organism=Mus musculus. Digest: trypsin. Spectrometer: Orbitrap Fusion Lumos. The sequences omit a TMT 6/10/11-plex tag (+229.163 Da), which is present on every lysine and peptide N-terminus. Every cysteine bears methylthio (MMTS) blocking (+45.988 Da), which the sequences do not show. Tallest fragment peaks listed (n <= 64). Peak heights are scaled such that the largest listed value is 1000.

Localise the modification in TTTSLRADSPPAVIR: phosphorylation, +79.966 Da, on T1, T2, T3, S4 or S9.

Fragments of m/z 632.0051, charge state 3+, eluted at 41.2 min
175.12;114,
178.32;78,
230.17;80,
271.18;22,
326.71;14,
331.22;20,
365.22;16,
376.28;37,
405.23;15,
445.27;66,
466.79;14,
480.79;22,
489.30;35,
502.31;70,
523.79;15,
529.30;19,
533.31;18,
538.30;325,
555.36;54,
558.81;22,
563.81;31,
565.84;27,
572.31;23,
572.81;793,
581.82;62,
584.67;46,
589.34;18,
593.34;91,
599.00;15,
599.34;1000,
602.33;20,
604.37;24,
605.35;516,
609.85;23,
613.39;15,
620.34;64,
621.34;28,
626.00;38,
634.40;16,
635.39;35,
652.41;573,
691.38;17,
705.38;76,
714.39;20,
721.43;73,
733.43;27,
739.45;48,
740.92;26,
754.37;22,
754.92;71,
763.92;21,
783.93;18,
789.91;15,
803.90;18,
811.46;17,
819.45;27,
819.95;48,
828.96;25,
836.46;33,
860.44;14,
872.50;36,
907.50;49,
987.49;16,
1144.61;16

With the modification on S9 there is a fit to b6++ at 445.27, b8++ at 538.30 and b4 at 620.34; with it on S4 there is not. Putting the modification on S9 matches b6++ at 445.27, b8++ at 538.30 and b4 at 620.34; putting it on T3 does not. A fit to b6++ at 445.27, b8++ at 538.30 and b4 at 620.34 is obtained with S9 and not with T2. The modification is assigned to S9: TTTSLRADS(ph)PPAVIR.

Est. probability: 0.99
Interpreted peaks: y1 (175.12) | cleaved tag (230.17) | y2-NH3 (271.18) | y6++ (326.71) | b1 (331.22) | int PPAV (365.22) | b6++ (445.27) | b7++ (480.79) | b8-H2O++ (529.30) | b3 (533.31) | b8++ (538.30) | y5 (555.36) | b9-H3PO4++ (572.81) | precursor-H3PO4+++ (599.34) | b4-H2O (602.33) | b4 (620.34) | b10-H3PO4++ (621.34) | precursor-H2O+++ (626.00) | y6-NH3 (635.39) | y6 (652.41) | b12-H3PO4++ (705.38) | y7-H3PO4 (721.43) | b5 (733.43) | b12++ (754.37) | b13-H3PO4++ (754.92) | b13++ (803.90) | b14-H3PO4++ (811.46) | y8-H3PO4 (836.46) | b14++ (860.44) | b6-NH3 (872.50) | y9-H3PO4 (907.50) | b9-H3PO4 (1144.61)